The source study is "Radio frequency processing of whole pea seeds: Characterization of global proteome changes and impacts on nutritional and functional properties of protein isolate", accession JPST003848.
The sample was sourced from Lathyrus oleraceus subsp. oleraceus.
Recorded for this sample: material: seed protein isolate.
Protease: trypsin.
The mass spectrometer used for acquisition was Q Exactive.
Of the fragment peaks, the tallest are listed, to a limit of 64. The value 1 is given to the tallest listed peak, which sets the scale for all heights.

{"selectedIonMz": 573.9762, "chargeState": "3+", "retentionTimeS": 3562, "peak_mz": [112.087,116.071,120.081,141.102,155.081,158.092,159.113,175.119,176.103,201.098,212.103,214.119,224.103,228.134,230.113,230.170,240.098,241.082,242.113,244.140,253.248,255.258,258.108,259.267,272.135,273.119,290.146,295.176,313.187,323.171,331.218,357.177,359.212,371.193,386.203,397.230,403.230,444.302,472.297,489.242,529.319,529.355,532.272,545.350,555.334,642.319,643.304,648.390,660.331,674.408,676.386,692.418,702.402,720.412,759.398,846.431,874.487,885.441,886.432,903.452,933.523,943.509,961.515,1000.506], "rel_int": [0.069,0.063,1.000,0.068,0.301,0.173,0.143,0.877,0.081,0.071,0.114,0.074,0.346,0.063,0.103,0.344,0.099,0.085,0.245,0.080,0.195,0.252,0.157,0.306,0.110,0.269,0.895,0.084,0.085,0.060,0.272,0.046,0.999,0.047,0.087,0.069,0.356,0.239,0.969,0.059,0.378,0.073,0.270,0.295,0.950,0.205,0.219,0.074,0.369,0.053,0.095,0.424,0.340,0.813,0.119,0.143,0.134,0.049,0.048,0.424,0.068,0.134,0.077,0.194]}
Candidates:
- [TMT6plex]-ELTFPGSVQEIN[Deamidated]R (secure)
PTMs: a TMT 6/10/11-plex tag on the N-terminus and deamidation on N12
Chemical formula: C73[13C]4H123N18[15N]O25
Calculated monoisotopic mass: 1718.9042 Da
Bonds covered: 11 of 12
Species: Pisum sativum
Precursor neutral mass: 1718.907 Da
Order taken from the database: T3-F4
Annotated peaks:
imm. R-NH3: 112.09
imm. F: 120.08
internal-PG: 155.08
y1-NH3: 158.09
y1: 175.12
internal-PGS-H2O: 224.10
internal-VQ: 228.13
internal-QE-CO: 230.11
whole tag: 230.17
internal-QE-H2O: 240.10
internal-PGS: 242.11
internal-QE: 258.11
y2-H2O: 272.14
y2-NH3: 273.12
y2: 290.15
a1: 331.22
internal-VQE: 357.18
b1: 359.21
internal-QEI: 371.19
y3-NH3: 386.20
y3: 403.23
a2: 444.30
b2: 472.30
y4: 532.27
a3: 545.35
b3-H2O: 555.33
y5-H2O: 642.32
y5-NH3: 643.30
y5: 660.33
a4: 692.42
b4-H2O: 702.40
b4: 720.41
y6: 759.40
y7: 846.43
b6: 874.49
y8-H2O: 885.44
y8-NH3: 886.43
y8: 903.45
a7: 933.52
b7-H2O: 943.51
b7: 961.52
y9: 1000.51